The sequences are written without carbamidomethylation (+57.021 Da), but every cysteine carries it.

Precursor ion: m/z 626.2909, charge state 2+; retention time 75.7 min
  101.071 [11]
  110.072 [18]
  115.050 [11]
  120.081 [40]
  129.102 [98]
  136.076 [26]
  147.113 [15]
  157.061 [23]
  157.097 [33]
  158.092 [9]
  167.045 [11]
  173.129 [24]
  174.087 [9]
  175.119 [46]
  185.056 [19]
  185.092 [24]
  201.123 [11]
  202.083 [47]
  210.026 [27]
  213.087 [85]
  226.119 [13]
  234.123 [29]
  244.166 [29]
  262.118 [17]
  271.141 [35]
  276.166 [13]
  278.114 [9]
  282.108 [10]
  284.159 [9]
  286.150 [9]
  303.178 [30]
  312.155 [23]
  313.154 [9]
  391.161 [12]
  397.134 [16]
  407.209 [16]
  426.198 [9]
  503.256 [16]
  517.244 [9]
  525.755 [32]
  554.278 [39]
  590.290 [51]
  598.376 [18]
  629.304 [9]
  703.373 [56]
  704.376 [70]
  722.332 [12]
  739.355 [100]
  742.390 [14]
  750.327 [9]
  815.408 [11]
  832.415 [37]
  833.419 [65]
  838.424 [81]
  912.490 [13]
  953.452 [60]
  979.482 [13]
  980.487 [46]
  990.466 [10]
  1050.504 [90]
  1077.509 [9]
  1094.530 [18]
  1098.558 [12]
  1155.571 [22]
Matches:
  SNPDVNAFMTR: almost certain, 99%
Mods: none
Formula: C52H82N16O18S
Monoisotopic mass: 1250.5714 Da
Error: -3.3 ppm
Explained intensity: 40%
Residues whose order the peaks leave open: S1-N2, N6-A7
Fragment ions:
- y1, 175.119
- y2, 276.166
- y3, 407.209
- y4, 554.278
- y6, 739.355
- y7, 838.424
- y8, 953.452
- y9, 1050.504
- y9(2+), 525.755
- b2, 202.083
- y1-NH3, 158.092
- y6-NH3, 722.332
- y9-NH3(2+), 517.244
- b2-NH3, 185.056
- b3-NH3, 282.108
- b4-NH3, 397.134
- a2, 174.087
- a3, 271.141
- internal PDV, 312.155
- internal NPDV, 426.198
- immonium F, 120.081

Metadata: The sample was prepared from Dreissena rostriformis bugensis. Conditions of this sample: material: digestive gland. The enzyme used for digestion was trypsin. For these measurements the instrument was Q Exactive HF-X.